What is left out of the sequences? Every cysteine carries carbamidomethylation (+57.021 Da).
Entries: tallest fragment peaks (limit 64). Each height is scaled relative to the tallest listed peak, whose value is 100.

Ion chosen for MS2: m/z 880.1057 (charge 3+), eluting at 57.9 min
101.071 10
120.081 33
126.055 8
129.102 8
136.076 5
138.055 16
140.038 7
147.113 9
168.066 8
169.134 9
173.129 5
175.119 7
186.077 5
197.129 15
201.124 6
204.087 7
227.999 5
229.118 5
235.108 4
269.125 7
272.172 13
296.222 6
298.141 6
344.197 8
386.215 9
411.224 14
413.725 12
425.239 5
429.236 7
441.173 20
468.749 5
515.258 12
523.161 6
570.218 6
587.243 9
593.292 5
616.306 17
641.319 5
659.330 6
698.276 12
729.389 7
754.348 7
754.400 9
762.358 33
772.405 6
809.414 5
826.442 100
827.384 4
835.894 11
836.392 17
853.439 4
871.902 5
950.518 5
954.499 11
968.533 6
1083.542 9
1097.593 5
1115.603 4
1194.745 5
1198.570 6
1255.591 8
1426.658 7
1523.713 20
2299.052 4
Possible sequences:
1) LDLSLETPVFPGNGDEQPLTENPR (prob. 0.99)
Molecular formula: C115H180N30O41 | Theoretical neutral mass: 2637.2922 Da | Backbone bonds with an ion: 17 of 23 | Protein's organism: Mus musculus | Precursor neutral mass: 2637.295 Da
Ion assignments:
101.071 10 immonium Q
120.081 33 immonium F
126.055 8 unassigned
129.102 8 unassigned
136.076 5 unassigned
138.055 16 unassigned
140.038 7 unassigned
147.113 9 unassigned
168.066 8 unassigned
169.134 9 PV-CO internal
173.129 5 unassigned
175.119 7 y1
186.077 5 unassigned
197.129 15 PV internal
201.124 6 a2
204.087 7 unassigned
227.999 5 unassigned
229.118 5 b2
235.108 4 unassigned
269.125 7 PGN internal
272.172 13 y2
296.222 6 unassigned
298.141 6 unassigned
344.197 8 PVF internal
386.215 9 y3
411.224 14 b4-H2O
413.725 12 y7^2
425.239 5 unassigned
429.236 7 b4
441.173 20 PGNGD internal
468.749 5 y8-H2O^2
515.258 12 y4
523.161 6 unassigned
570.218 6 PGNGDE internal
587.243 9 unassigned
593.292 5 unassigned
616.306 17 y5
641.319 5 unassigned
659.330 6 unassigned
698.276 12 unassigned
729.389 7 y6
754.348 7 unassigned
754.400 9 b7-H2O
762.358 33 y14^2
772.405 6 b7
809.414 5 y7-NH3
826.442 100 y7
827.384 4 y15-NH3^2
835.894 11 y15^2
836.392 17 y15^2 M+1
853.439 4 unassigned
871.902 5 unassigned
950.518 5 b9-H2O
954.499 11 y8
968.533 6 b9
1083.542 9 y9
1097.593 5 b10-H2O
1115.603 4 b10
1194.745 5 unassigned
1198.570 6 y10
1255.591 8 y11
1426.658 7 y13
1523.713 20 y14
2299.052 4 unassigned

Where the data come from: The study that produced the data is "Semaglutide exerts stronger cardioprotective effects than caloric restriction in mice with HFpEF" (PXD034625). Sample origin: Mus musculus. The sample: material: blood plasma. The proteins were cleaved with trypsin. The spectra were recorded with HCD fragmentation.